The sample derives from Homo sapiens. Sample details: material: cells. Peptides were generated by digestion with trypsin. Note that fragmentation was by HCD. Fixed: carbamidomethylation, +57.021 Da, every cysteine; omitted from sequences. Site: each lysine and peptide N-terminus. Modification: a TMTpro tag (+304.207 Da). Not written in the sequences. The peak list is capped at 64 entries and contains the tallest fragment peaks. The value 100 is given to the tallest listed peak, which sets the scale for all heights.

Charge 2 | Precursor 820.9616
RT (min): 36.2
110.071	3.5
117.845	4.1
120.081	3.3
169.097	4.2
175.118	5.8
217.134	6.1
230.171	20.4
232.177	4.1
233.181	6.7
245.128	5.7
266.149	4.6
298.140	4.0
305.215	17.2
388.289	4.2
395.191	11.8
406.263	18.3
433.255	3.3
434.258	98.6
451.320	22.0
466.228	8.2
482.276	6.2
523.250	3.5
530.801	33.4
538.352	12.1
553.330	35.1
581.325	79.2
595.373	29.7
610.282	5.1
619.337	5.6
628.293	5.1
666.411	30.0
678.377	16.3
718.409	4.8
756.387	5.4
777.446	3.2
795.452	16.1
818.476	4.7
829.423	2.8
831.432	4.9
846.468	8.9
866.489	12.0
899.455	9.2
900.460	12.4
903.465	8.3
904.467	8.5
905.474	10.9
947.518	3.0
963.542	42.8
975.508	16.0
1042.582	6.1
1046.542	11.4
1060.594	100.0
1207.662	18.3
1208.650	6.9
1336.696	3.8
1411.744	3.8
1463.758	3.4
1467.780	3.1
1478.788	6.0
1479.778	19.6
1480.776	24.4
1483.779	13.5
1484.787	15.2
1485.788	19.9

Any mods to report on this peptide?
Nope.

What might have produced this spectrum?
EFPPAEAGSK [near certain, 99%]

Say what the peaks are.
120.081 -> imm F, 169.097 -> int PA, 217.134 -> int FP-CO, 245.128 -> int FP, 266.149 -> int PPA, 298.140 -> int PAE, 305.215 -> intact tag, 395.191 -> int PPAE, 406.263 -> a1, 434.258 -> b1, 451.320 -> y1, 466.228 -> int PPAEA, 482.276 -> y7²⁺, 523.250 -> int PPAEAG, 530.801 -> y8²⁺, 538.352 -> y2, 553.330 -> a2, 581.325 -> b2, 595.373 -> y3, 666.411 -> y4, 678.377 -> b3, 777.446 -> y5-H2O, 795.452 -> y5, 818.476 -> a5, 846.468 -> b5, 866.489 -> y6, 947.518 -> a6, 963.542 -> y7, 975.508 -> b6, 1042.582 -> y8-H2O, 1046.542 -> b7, 1060.594 -> y8, 1207.662 -> y9

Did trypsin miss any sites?
No missed sites.

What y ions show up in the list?
y1, y2, y3, y4, y5, y6, y7, y8 and y9.

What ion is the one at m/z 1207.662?
The peak at m/z 1207.662 is the ion y9, which here means the last 9 residues (FPPAEAGSK), charge 1+.

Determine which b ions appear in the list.
b1, b2, b3, b5, b6 and b7.